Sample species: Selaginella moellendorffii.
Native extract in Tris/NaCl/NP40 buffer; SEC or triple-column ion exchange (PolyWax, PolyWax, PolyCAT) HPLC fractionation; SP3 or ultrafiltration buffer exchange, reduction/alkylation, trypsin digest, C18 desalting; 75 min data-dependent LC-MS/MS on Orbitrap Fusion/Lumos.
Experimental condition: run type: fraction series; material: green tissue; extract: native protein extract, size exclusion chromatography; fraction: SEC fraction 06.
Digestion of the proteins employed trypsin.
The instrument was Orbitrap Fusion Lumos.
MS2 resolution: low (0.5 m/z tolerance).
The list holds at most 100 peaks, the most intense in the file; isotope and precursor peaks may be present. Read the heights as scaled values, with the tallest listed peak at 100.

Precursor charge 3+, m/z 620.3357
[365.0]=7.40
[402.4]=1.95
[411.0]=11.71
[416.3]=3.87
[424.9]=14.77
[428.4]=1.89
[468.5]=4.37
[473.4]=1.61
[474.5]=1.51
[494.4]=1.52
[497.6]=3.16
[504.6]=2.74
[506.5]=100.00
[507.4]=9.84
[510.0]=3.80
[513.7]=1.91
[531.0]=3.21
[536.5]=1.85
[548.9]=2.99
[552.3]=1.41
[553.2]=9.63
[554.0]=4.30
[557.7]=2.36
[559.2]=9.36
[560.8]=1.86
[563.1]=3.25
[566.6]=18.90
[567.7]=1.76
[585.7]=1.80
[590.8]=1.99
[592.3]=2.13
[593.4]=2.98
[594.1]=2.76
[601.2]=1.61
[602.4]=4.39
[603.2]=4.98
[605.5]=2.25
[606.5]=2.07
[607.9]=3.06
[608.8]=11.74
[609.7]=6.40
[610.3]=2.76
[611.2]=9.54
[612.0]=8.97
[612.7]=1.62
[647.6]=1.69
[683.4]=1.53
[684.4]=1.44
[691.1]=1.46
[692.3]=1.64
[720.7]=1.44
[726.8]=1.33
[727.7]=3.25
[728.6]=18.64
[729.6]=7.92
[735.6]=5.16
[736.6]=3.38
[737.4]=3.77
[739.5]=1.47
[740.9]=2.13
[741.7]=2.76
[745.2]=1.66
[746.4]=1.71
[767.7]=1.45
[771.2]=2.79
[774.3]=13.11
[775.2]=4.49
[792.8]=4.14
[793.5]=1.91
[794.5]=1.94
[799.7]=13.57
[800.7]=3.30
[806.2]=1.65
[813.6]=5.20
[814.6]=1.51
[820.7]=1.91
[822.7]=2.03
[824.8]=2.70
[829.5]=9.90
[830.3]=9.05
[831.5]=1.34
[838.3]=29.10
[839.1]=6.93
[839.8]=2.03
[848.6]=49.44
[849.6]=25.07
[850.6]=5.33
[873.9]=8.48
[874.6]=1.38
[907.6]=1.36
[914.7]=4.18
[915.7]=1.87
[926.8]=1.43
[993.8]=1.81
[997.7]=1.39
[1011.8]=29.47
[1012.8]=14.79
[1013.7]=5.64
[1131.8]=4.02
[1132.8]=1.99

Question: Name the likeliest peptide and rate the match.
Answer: LAQGDHLLPDAPELIEK
ID confidence: almost certain

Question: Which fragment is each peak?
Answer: 506.5 y9^2; 848.6 b8; 1011.8 y9; 838.3 y15^2; 849.6 b8 M+1; 566.6 b11^2; 728.6 y6; 1012.8 y9 M+1; 424.9 b8^2; 799.7 y7; 774.3 y14^2; 559.2 y15^3; 873.9 y16^2; 729.6 y6 M+1; 735.6 b7; 914.7 y8; 792.8 b15^2; 1131.8 b11; 800.7 y7 M+1; 563.1 y10^2; 531.0 b10^2; 605.5 b6-17; 1132.8 b11 M+1; 915.7 y8 M+1